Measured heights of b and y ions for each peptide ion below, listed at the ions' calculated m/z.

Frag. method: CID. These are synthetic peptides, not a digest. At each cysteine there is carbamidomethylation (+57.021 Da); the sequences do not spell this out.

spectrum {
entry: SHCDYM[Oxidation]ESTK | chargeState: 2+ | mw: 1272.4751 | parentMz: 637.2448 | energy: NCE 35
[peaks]
225.098   43.5 <b2>
248.160   1.9 <y2>
306.139   0.1 <y5++>
332.113   0.1 <b5++>
335.193   6.4 <y3>
385.129   10.4 <b3>
387.671   0.1 <y6++>
405.631   0.4 <b6++>
445.184   0.1 <y7++>
464.235   3.8 <y4>
470.152   0.5 <b7++>
500.156   9.1 <b4>
513.668   0.2 <b8++>
525.199   1.2 <y8++>
564.192   0.3 <b9++>
593.729   25.7 <y9++>
611.271   51.0 <y5>
663.219   3.4 <b5>
774.334   14.7 <y6>
810.255   3.5 <b6>
889.361   25.4 <y7>
939.297   7.8 <b7>
1026.329   3.0 <b8>
1049.391   100.0 <y8>
1127.377   3.2 <b9>
1186.450   0.1 <y9>
}

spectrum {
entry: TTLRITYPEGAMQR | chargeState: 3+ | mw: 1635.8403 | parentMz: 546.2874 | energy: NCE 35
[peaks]
175.119   2.1 <y1>
203.103   2.3 <b2>
217.613   0.9 <y3++>
253.131   0.6 <y4++>
281.642   1.0 <y5++>
293.190   0.2 <b5++>
303.178   2.5 <y2>
316.187   0.6 <b3>
343.713   5.7 <b6++>
346.163   0.5 <y6++>
394.690   100.0 <y7++>
425.245   17.5 <b7++>
434.218   8.7 <y3>
472.288   3.6 <b4>
473.771   6.5 <b8++>
476.221   20.3 <y8++>
505.255   5.2 <y4>
538.293   16.6 <b9++>
562.277   30.2 <y5>
566.803   5.7 <b10++>
583.287   0.9 <y10++>
585.372   2.9 <b5>
602.322   8.5 <b11++>
661.338   4.6 <y11++>
667.842   1.2 <b12++>
686.420   14.4 <b6>
691.319   11.1 <y6>
717.880   30.8 <y12++>
731.872   1.8 <b13++>
768.404   1.6 <y13++>
788.372   29.6 <y7>
849.483   59.0 <b7>
946.536   0.6 <b8>
951.435   4.3 <y8>
1052.483   0.1 <y9>
1075.578   0.6 <b9>
1132.600   0.1 <b10>
1203.637   0.2 <b11>
}

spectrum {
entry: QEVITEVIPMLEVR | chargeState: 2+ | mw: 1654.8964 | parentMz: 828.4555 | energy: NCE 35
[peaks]
258.108   6.4 <b2>
274.187   2.3 <y2>
357.177   21.5 <b3>
403.230   55.1 <y3>
429.249   9.3 <y7++>
470.261   63.5 <b4>
516.314   15.6 <y4>
543.305   9.5 <y9++>
571.309   63.2 <b5>
593.829   6.8 <y10++>
647.354   10.2 <y5>
650.371   22.8 <y11++>
700.351   56.5 <b6>
744.407   13.8 <y6>
764.426   100.0 <y13++>
857.491   6.8 <y7>
912.504   12.8 <b8>
956.560   8.1 <y8>
1009.556   24.1 <b9>
1085.602   32.6 <y9>
1140.597   11.1 <b10>
1186.650   87.0 <y10>
1253.681   1.8 <b11>
1299.734   5.8 <y11>
1382.724   5.4 <b12>
1398.802   9.2 <y12>
1481.792   8.2 <b13>
1527.845   90.3 <y13>
}

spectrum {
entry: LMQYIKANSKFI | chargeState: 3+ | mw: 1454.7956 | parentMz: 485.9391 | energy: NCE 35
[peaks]
132.102   0.1 <y1>
204.136   0.1 <y3++>
245.132   7.6 <b2>
247.652   0.1 <y4++>
279.170   1.4 <y2>
304.674   0.1 <y5++>
340.192   0.6 <y6++>
373.190   3.7 <b3>
389.220   0.5 <b6++>
404.240   7.3 <y7++>
407.265   0.4 <y3>
424.739   0.4 <b7++>
460.782   4.3 <y8++>
494.297   0.5 <y4>
525.276   0.2 <b9++>
536.254   0.9 <b4>
542.313   17.3 <y9++>
589.324   0.8 <b10++>
606.343   100.0 <y10++>
608.340   0.7 <y5>
649.338   1.0 <b5>
662.858   2.1 <b11++>
671.863   10.3 <y11++>
679.377   1.2 <y6>
777.433   0.1 <b6>
807.472   0.3 <y7>
848.470   0.1 <b7>
920.556   0.2 <y8>
1049.545   0.1 <b9>
1177.640   0.1 <b10>
}

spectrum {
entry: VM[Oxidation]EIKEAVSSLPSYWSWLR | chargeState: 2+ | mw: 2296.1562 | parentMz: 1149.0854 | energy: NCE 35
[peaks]
376.154   2.1 <b3>
474.282   1.9 <y3>
489.238   3.8 <b4>
502.260   0.1 <b9++>
561.314   4.8 <y4>
602.318   1.5 <b11++>
617.333   1.1 <b5>
691.349   0.4 <y11++>
694.361   0.6 <b13++>
746.375   4.3 <b6>
747.394   10.3 <y5>
775.892   0.3 <b14++>
776.401   0.5 <y13++>
817.412   5.2 <b7>
840.923   1.5 <y14++>
904.970   7.5 <y15++>
910.457   2.2 <y6>
912.448   1.6 <b16++>
916.481   14.1 <b8>
997.489   5.5 <y7>
1003.513   7.2 <b9>
1005.487   1.7 <b17++>
1090.545   7.6 <b10>
1094.542   100.0 <y8>
1099.551   4.0 <y18++>
1203.629   21.1 <b11>
1207.626   17.2 <y9>
1294.658   18.3 <y10>
1300.682   0.9 <b12>
1381.690   48.1 <y11>
1387.714   0.9 <b13>
1480.758   21.1 <y12>
1550.777   2.5 <b14>
1551.795   17.8 <y13>
1680.838   16.2 <y14>
1736.856   2.0 <b15>
1808.933   5.9 <y15>
1823.888   1.2 <b16>
1922.017   0.5 <y16>
}

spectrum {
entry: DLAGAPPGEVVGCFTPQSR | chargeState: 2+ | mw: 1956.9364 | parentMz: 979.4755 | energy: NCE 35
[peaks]
300.155   0.1 <b3>
357.177   0.4 <b4>
390.210   0.1 <y3>
428.214   2.6 <b5>
487.262   5.8 <y4>
525.267   0.2 <b6>
526.253   0.2 <y9++>
588.310   2.4 <y5>
622.320   0.3 <b7>
640.309   0.1 <y11++>
679.341   0.3 <b8>
717.346   0.6 <y13++>
735.378   1.8 <y6>
765.872   100.0 <y14++>
801.391   4.8 <y15++>
808.384   1.3 <b9>
829.901   5.2 <y16++>
865.420   3.5 <y17++>
895.409   1.4 <y7>
907.452   2.0 <b10>
921.962   0.9 <y18++>
952.431   8.5 <y8>
1006.520   3.5 <b11>
1051.499   3.7 <y9>
1063.542   1.0 <b12>
1150.567   2.5 <y10>
1223.573   1.0 <b13>
1279.610   0.6 <y11>
1336.631   0.7 <y12>
1370.641   1.7 <b14>
1433.684   2.2 <y13>
1471.689   4.7 <b15>
1530.737   15.2 <y14>
1568.741   0.1 <b16>
1601.774   0.2 <y15>
1658.796   0.2 <y16>
1696.800   0.1 <b17>
1729.833   0.1 <y17>
1783.832   0.1 <b18>
}

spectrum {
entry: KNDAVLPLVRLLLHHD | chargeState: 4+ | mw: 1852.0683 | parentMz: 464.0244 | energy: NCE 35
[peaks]
134.045   0.1 <y1>
136.055   0.1 <y2++>
204.585   0.1 <y3++>
212.115   0.1 <y5+++>
215.108   0.1 <b4++>
243.145   0.2 <b2>
261.127   0.1 <y4++>
264.642   0.9 <b5++>
271.104   0.5 <y2>
317.669   0.1 <y5++>
321.184   9.1 <b6++>
334.866   0.1 <y8+++>
358.172   0.3 <b3>
369.561   0.1 <b10+++>
369.711   1.7 <b7++>
372.561   0.1 <y9+++>
374.211   0.1 <y6++>
404.912   100.0 <y10+++>
407.256   0.1 <b11+++>
408.163   0.5 <y3>
426.253   0.4 <b8++>
429.209   2.9 <b4>
442.607   15.9 <y11+++>
452.262   0.3 <y7++>
475.629   0.2 <y12+++>
475.787   0.2 <b9++>
482.645   0.1 <b13+++>
499.308   0.1 <y13+++>
501.796   2.9 <y8++>
521.247   0.6 <y4>
528.278   55.2 <b5>
528.331   55.2 <b14+++>
553.838   0.1 <b10++>
558.338   4.0 <y9++>
574.018   0.4 <b15+++>
575.665   1.0 <y15+++>
610.380   0.8 <b11++>
634.331   0.1 <y5>
641.362   20.9 <b6>
663.406   8.7 <y11++>
666.922   0.4 <b12++>
712.940   0.8 <y12++>
723.464   0.1 <b13++>
738.414   0.1 <b7>
747.415   0.1 <y6>
748.459   0.3 <y13++>
791.993   0.1 <b14++>
805.972   0.3 <y14++>
851.499   0.1 <b8>
903.516   0.1 <y7>
1002.584   0.1 <y8>
}

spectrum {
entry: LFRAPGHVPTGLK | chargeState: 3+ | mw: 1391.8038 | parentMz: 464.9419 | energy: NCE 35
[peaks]
147.113   1.7 <y1>
159.113   0.2 <y3++>
209.134   0.7 <b3++>
258.163   2.3 <y5++>
260.197   0.5 <y2>
261.160   0.6 <b2>
293.179   0.2 <b5++>
307.697   2.1 <y6++>
317.218   1.3 <y3>
321.690   0.2 <b6++>
376.227   33.9 <y7++>
390.219   82.7 <b7++>
404.737   1.4 <y8++>
417.261   2.3 <b3>
418.266   2.0 <y4>
439.753   78.6 <b8++>
453.264   11.8 <y9++>
488.280   1.7 <b9++>
488.298   1.7 <b4>
488.782   0.9 <y10++>
515.319   100.0 <y5>
538.804   0.4 <b10++>
566.833   9.0 <y11++>
567.314   9.0 <b11++>
585.351   0.5 <b5>
614.387   21.7 <y6>
623.856   18.0 <b12++>
640.367   5.3 <y12++>
642.372   6.8 <b6>
751.446   0.6 <y7>
779.431   10.3 <b7>
808.468   0.6 <y8>
878.500   5.0 <b8>
905.520   0.1 <y9>
976.557   0.1 <y10>
1133.621   0.1 <b11>
}

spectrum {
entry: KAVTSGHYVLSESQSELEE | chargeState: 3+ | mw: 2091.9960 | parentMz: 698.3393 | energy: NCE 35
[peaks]
200.139   0.1 <b2>
244.147   0.2 <b5++>
277.103   2.7 <y2>
299.208   1.1 <b3>
341.188   0.8 <b7++>
390.187   2.9 <y3>
400.255   0.3 <b4>
422.719   1.5 <b8++>
472.253   4.2 <b9++>
487.287   0.6 <b5>
519.230   9.7 <y4>
528.795   10.0 <b10++>
544.309   0.1 <b6>
572.311   5.2 <b11++>
606.262   27.5 <y5>
636.833   19.2 <b12++>
680.349   6.7 <b13++>
681.368   2.4 <b7>
734.320   1.6 <y6>
744.378   9.8 <b14++>
787.894   4.6 <b15++>
821.352   2.2 <y7>
844.431   1.5 <b8>
847.381   0.8 <y15++>
852.415   28.5 <b16++>
897.905   0.8 <y16++>
908.957   29.2 <b17++>
943.500   0.6 <b9>
950.395   0.6 <y8>
973.479   100.0 <b18++>
982.958   8.0 <y18++>
1037.427   13.2 <y9>
1056.584   3.5 <b10>
1143.616   0.8 <b11>
1150.511   1.3 <y10>
1249.579   0.6 <y11>
1272.658   0.6 <b12>
}

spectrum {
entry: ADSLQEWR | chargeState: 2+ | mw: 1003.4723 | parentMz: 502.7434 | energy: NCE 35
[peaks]
175.119   12.6 <y1>
187.071   13.3 <b2>
274.103   10.8 <b3>
309.653   1.1 <y4++>
361.198   40.1 <y2>
366.195   1.0 <y5++>
387.187   21.7 <b4>
409.711   38.6 <y6++>
467.225   6.7 <y7++>
490.241   55.4 <y3>
515.246   11.2 <b5>
618.299   100.0 <y4>
644.289   16.9 <b6>
731.383   14.3 <y5>
818.416   42.4 <y6>
830.368   12.7 <b7>
933.442   0.8 <y7>
}